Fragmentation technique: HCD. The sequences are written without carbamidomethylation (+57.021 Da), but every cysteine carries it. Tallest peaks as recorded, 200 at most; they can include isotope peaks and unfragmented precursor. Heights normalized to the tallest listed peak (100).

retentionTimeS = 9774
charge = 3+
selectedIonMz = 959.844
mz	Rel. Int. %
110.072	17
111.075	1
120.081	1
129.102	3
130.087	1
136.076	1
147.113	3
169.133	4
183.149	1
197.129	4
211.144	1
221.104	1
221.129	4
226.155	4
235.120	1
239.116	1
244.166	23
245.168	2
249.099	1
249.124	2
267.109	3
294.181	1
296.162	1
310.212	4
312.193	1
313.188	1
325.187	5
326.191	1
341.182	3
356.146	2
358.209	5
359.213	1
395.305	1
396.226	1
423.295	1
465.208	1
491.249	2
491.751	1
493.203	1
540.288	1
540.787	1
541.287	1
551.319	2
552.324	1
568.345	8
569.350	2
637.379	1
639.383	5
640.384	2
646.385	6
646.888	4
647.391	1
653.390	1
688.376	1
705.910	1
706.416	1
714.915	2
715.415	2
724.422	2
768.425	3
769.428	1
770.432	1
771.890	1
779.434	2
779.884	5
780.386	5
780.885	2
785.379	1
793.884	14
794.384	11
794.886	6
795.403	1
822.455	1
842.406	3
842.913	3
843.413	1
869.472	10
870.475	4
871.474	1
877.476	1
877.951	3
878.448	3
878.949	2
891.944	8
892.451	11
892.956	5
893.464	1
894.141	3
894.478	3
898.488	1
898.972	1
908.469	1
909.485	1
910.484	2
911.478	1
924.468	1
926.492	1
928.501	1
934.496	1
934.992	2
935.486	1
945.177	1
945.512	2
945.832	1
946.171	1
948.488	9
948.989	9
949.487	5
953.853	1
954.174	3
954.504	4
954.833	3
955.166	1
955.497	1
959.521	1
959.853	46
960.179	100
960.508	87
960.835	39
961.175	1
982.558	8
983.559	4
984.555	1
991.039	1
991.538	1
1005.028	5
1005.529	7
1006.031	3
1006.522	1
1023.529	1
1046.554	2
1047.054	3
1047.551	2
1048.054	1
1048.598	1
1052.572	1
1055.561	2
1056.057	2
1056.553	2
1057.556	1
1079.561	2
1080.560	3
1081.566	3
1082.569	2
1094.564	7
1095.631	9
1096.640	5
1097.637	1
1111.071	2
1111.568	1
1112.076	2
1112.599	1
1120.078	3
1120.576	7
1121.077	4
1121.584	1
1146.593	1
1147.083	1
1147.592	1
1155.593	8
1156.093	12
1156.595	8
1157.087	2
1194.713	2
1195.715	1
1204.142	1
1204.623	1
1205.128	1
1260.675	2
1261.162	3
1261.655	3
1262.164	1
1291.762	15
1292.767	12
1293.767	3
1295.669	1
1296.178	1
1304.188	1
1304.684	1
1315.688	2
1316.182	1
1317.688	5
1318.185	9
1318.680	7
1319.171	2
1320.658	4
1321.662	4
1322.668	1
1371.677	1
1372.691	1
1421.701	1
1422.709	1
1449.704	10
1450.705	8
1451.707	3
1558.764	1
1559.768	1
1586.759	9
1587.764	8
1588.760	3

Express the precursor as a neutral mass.
The calculation (m/z − 1.00728) × 3 returns 2876.510 Da.

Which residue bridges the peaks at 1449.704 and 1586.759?
Taking the difference yields 137.055, in agreement with histidine (H), residue mass 137.059.

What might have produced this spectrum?
* TFYNELRVAPEEHPVLLTEAPLNPK, probability 0.99

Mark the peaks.
m/z 147.113: y1
m/z 244.166: y2
m/z 358.209: y3
m/z 568.345: y5
m/z 639.383: y6
m/z 768.425: y7
m/z 869.472: y8
m/z 982.558: y9
m/z 1095.631: y10
m/z 1194.713: y11
m/z 1291.762: y12
m/z 646.385: y12²⁺
m/z 714.915: y13²⁺
m/z 779.434: y14²⁺
m/z 249.124: b2
m/z 1023.529: b8
m/z 1094.564: b9
m/z 1320.658: b11
m/z 1449.704: b12
m/z 1586.759: b13
m/z 793.884: b13²⁺
m/z 842.406: b14²⁺
m/z 891.944: b15²⁺
m/z 948.488: b16²⁺
m/z 1005.028: b17²⁺
m/z 1055.561: b18²⁺
m/z 1120.078: b19²⁺
m/z 1155.593: b20²⁺
m/z 1317.688: b23²⁺
m/z 129.102: y1-H2O
m/z 130.087: y1-NH3
m/z 226.155: y2-H2O
m/z 341.182: y3-NH3
m/z 551.319: y5-NH3
m/z 637.379: y12-H2O²⁺
m/z 705.910: y13-H2O²⁺
m/z 1046.554: b18-H2O²⁺
m/z 1111.071: b19-H2O²⁺
m/z 1146.593: b20-H2O²⁺
m/z 221.129: a2
m/z 1421.701: a12
m/z 1558.764: a13
m/z 954.174: p-NH3³⁺
m/z 169.133: int. PV-CO
m/z 183.149: int. PL-CO
m/z 197.129: int. PV
m/z 211.144: int. PL
m/z 235.120: int. HP
m/z 239.116: int. EH-CO
m/z 249.099: int. EH-H2O
m/z 267.109: int. EH
m/z 310.212: int. PVL
m/z 325.187: int. PLN
m/z 356.146: int. PEE
m/z 396.226: int. APLN
m/z 423.295: int. PVLL
m/z 493.203: int. PEEH
m/z 653.390: int. PVLLTE
m/z 110.072: imm. H
m/z 120.081: imm. F
m/z 136.076: imm. Y
m/z 111.075: imm. H iso1
m/z 245.168: y2 iso1
m/z 326.191: int. PLN iso1
m/z 359.213: y3 iso1
m/z 552.324: y5-NH3 iso1
m/z 569.350: y5 iso1
m/z 640.384: y6 iso1
m/z 646.888: y12²⁺ iso1
m/z 647.391: y12²⁺ iso2
m/z 706.416: y13-H2O²⁺ iso1
m/z 715.415: y13²⁺ iso1
m/z 769.428: y7 iso1
m/z 770.432: y7 iso2
m/z 794.384: b13²⁺ iso1
m/z 794.886: b13²⁺ iso2
m/z 842.913: b14²⁺ iso1
m/z 843.413: b14²⁺ iso2
m/z 870.475: y8 iso1
m/z 871.474: y8 iso2
m/z 892.451: b15²⁺ iso1
m/z 892.956: b15²⁺ iso2
m/z 893.464: b15²⁺ iso3
m/z 948.989: b16²⁺ iso1
m/z 949.487: b16²⁺ iso2
m/z 954.504: p-NH3³⁺ iso1
m/z 954.833: p-NH3³⁺ iso2
m/z 955.166: p-NH3³⁺ iso3
m/z 983.559: y9 iso1
m/z 984.555: y9 iso2
m/z 1005.529: b17²⁺ iso1
m/z 1006.031: b17²⁺ iso2
m/z 1047.054: b18-H2O²⁺ iso1
m/z 1047.551: b18-H2O²⁺ iso2
m/z 1048.054: b18-H2O²⁺ iso3
m/z 1056.057: b18²⁺ iso1
m/z 1056.553: b18²⁺ iso2
m/z 1096.640: y10 iso1
m/z 1097.637: y10 iso2
m/z 1111.568: b19-H2O²⁺ iso1
m/z 1112.076: b19-H2O²⁺ iso2
m/z 1120.576: b19²⁺ iso1
m/z 1121.077: b19²⁺ iso2
m/z 1121.584: b19²⁺ iso3
m/z 1156.093: b20²⁺ iso1
m/z 1156.595: b20²⁺ iso2
m/z 1157.087: b20²⁺ iso3
m/z 1195.715: y11 iso1
m/z 1292.767: y12 iso1
m/z 1293.767: y12 iso2
m/z 1318.185: b23²⁺ iso1
m/z 1318.680: b23²⁺ iso2
m/z 1319.171: b23²⁺ iso3
m/z 1321.662: b11 iso1
m/z 1322.668: b11 iso2
m/z 1422.709: a12 iso1
m/z 1450.705: b12 iso1
m/z 1451.707: b12 iso2
m/z 1559.768: a13 iso1
m/z 1587.764: b13 iso1
m/z 1588.760: b13 iso2

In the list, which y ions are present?
y1, y2, y3, y5, y6, y7, y8, y9, y10, y11, y12, y13 and y14.

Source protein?
Actin, cytoplasmic 2 (ACTG1, P63261), residues 89 to 113; the same sequence is also encoded elsewhere (other genes: 1).

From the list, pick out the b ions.
b2, b8, b9, b11, b12, b13, b14, b15, b16, b17, b18, b19, b20 and b23.

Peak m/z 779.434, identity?
For m/z 779.434, the assignment is y14²⁺: the last 14 residues (EHPVLLTEAPLNPK), charge 2+.